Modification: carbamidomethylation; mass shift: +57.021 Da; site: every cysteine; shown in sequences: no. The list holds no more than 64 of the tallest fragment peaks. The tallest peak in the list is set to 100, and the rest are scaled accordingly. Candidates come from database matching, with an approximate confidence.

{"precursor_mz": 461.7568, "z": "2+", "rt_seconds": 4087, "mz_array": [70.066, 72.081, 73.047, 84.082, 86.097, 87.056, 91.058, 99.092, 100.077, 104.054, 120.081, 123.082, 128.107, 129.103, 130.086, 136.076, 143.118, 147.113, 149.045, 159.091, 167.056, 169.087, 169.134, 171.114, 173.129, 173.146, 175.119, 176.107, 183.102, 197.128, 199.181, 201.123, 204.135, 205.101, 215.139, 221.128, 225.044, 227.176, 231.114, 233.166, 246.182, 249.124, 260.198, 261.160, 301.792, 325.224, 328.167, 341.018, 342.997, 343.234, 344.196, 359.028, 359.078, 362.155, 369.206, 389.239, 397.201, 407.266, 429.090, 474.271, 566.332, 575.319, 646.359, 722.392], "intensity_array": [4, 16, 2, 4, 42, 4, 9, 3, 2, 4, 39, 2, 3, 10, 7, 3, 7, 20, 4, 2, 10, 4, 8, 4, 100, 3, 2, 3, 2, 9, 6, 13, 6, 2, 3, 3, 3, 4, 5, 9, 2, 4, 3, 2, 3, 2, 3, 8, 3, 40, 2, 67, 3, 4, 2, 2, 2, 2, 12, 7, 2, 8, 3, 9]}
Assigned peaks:
147.113 → y1 +K
246.182 → y2 +V
343.234 → y3 +P
474.271 → y4 +M
575.319 → y5 +T
722.392 → y6 +F
201.123 → b2 +SL
129.103 → y1-H2O
130.086 → y1-NH3
325.224 → y3-H2O
173.129 → a2
169.134 → internal PV-CO
197.128 → internal PV
221.128 → internal FT-CO
231.114 → internal FT-H2O
233.166 → internal LF-CO
249.124 → internal FT
261.160 → internal LF
328.167 → internal MPV
70.066 → imm P
72.081 → imm V
84.082 → imm K-NH3
86.097 → imm L/I
104.054 → imm M
120.081 → imm F
Possible peptides:
1) SLFTMPVK	0.99
Calculated mass: 921.4994 Da
Precursor mass error: -0.4 ppm
Explained intensity: 64%
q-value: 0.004

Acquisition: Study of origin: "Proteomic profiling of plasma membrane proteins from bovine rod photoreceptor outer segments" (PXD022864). The study covers Bos taurus and Mus musculus. The digesting enzyme was trypsin. The fragmentation method was HCD, and the measurements were made on Q Exactive HF.